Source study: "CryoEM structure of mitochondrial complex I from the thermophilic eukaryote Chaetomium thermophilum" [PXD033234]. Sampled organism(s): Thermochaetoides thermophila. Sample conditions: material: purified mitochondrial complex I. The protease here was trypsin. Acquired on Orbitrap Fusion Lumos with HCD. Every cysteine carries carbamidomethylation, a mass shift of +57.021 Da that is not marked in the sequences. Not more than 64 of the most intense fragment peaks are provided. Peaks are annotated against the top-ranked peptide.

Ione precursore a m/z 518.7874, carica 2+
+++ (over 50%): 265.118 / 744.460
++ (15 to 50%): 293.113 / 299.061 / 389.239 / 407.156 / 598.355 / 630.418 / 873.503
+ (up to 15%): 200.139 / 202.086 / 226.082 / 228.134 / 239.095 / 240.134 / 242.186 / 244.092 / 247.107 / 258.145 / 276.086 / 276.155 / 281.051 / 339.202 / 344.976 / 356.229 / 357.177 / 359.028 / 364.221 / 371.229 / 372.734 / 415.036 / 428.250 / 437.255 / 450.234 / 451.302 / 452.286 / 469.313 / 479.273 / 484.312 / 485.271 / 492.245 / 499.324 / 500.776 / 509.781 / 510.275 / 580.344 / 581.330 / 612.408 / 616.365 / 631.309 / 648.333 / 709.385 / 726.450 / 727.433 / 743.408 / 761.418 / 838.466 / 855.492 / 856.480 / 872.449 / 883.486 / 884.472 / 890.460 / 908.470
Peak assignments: 200.139 (NL-CO internal), 226.082 (EN-H2O internal), 228.134 (NL internal), 242.186 (LK internal), 244.092 (EN internal), 258.145 (y2-H2O), 265.118 (a2), 276.155 (y2), 293.113 (b2), 356.229 (NLK internal), 357.177 (ENL internal), 364.221 (y6-NH3 2+), 371.229 (y3-H2O), 372.734 (y6 2+), 389.239 (y3), 407.156 (b3), 428.250 (y7-H2O 2+), 437.255 (y7 2+), 469.313 (NLKL internal), 484.312 (LKLE internal), 485.271 (ENLK internal), 499.324 (y4-H2O), 509.781 (prec-H2O 2+), 510.275 (prec-NH3 2+), 612.408 (y5-H2O), 630.418 (y5), 631.309 (b5-NH3), 648.333 (b5), 726.450 (y6-H2O), 727.433 (y6-NH3), 743.408 (b6-H2O), 744.460 (y6), 761.418 (b6), 855.492 (y7-H2O), 856.480 (y7-NH3), 872.449 (b7-H2O), 873.503 (y7), 890.460 (b7)
ID: YENLKLEK (near certain)
Mods: none | Calculated monoisotopic mass: 1035.5601 Da | Mass error: +0.2 ppm | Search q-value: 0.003 | Precursor neutral mass: 1035.560 Da | Residues whose order the peaks leave open: L4-K5